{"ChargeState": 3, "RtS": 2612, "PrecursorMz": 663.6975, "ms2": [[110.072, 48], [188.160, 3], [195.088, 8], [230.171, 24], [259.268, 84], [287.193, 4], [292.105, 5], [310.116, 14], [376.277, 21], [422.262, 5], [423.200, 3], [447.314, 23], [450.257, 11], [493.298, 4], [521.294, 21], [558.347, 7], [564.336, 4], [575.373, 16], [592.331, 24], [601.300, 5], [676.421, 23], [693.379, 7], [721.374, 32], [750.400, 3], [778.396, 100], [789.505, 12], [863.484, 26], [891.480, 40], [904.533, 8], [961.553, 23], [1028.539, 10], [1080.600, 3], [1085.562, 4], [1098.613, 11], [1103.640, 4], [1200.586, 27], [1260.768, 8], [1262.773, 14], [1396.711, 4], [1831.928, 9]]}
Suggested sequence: (+229.16)-GYAAEGIHGDLTQAK(+229.16), 99%
Precursor error: -1.3 ppm; Bond coverage: 14 of 14; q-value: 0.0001; Order not fixed by the main ion series: none
Assigned peaks:
  110.072 immonium H
  195.088 internal HG
  230.171 tag ion
  287.193 b1
  310.116 internal HGD
  376.277 y1
  422.262 a2
  423.200 internal IHGD
  447.314 y2
  450.257 b2
  493.298 a3
  521.294 b3
  558.347 y3-NH3
  564.336 a4
  575.373 y3
  592.331 b4
  676.421 y4
  693.379 a5
  721.374 b5
  750.400 a6
  778.396 b6
  789.505 y5
  863.484 a7
  891.480 b7
  904.533 y6
  961.553 y7
  1028.539 b8
  1080.600 y8-H2O
  1085.562 b9
  1098.613 y8
  1200.586 b10
  1396.711 b12-H2O

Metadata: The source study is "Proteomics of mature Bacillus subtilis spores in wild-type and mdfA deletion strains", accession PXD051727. Organism of origin: Bacillus subtilis PY79. Sample details: strain: PY79; material: mature spores; extract: high pH reversed-phase peptide fraction; fraction: 3. Proteins were proteolysed with trypsin. The spectra were recorded on Orbitrap Fusion.